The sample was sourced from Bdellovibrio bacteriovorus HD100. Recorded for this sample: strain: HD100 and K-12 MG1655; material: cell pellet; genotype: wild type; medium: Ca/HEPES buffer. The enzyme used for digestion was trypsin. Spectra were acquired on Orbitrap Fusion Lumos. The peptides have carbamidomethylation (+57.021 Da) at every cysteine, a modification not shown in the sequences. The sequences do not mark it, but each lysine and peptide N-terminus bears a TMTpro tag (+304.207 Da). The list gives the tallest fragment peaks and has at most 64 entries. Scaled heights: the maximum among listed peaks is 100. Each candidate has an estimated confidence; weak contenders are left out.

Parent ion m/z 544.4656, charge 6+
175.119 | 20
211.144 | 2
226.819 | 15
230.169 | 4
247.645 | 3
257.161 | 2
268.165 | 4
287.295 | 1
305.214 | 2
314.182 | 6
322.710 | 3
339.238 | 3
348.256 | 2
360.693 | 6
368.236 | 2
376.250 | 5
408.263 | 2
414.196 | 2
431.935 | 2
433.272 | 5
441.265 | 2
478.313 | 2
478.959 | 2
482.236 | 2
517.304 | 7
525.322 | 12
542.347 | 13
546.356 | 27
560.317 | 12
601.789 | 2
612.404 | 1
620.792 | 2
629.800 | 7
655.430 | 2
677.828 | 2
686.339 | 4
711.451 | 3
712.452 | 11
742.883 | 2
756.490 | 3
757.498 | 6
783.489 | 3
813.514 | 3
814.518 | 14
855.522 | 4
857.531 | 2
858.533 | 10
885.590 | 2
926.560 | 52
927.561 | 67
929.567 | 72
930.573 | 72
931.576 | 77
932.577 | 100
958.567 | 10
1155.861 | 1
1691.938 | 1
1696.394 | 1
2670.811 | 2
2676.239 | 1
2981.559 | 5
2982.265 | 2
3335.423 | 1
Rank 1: KFAQTHIDEVIIGHTNEPEYRR [probable]
Theoretical neutral mass: 3260.7551 Da; Share of listed intensity explained: 12%; Protein match: Serine protein kinase (prkA, Q6MR70); Residues: 330-351; Measured neutral mass: 3260.750 Da; Order not shown by the fragments: K1-A3, T5-H6, G13-T15, N16-E17, P18-E19, Y20-R21
Interpreted peaks: y1 = 175.119, y3^2 = 247.645, intact tag = 305.214, y5^2 = 360.693, b6^3 = 441.265, b3^2 = 478.313, b7^3 = 478.959, y7^2 = 482.236, b8^3 = 517.304, b4^2 = 542.347, b9^3 = 560.317, y10-H2O^2 = 620.792, y10^2 = 629.800, y11-NH3^2 = 677.828, y11^2 = 686.339, y12^2 = 742.883
Apparently also in the isolation window: AGIPLGVR (2+), giving b2 = 433.272, b3 = 546.356, y7 = 711.451, b5 = 756.490, b6 = 813.514